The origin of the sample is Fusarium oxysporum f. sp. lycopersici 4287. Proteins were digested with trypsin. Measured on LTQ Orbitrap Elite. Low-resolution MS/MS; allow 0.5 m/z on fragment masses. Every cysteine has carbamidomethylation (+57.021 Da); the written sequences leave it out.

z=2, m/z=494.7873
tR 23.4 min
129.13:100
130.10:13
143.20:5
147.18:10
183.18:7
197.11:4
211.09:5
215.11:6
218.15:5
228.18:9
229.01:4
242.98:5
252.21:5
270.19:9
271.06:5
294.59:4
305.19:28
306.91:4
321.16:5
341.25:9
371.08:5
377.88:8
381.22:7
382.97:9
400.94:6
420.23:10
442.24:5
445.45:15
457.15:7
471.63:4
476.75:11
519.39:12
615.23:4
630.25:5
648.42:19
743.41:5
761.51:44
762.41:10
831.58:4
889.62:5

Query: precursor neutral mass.
987.560 Da, found by subtracting 1.00728 from the m/z and multiplying the difference by 2.

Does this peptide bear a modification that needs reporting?
Modifications to report: none.

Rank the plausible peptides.
VKLEVDSAK [99%]

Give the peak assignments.
129.13 → y1-H2O
147.18 → y1
211.09 → b2-NH3
218.15 → y2
228.18 → b2
305.19 → y3
341.25 → b3
381.22 → y7²⁺
420.23 → y4
445.45 → y8²⁺
519.39 → y5
630.25 → y6-H2O
648.42 → y6
743.41 → y7-H2O
761.51 → y7
762.41 → y7 isotope
889.62 → y8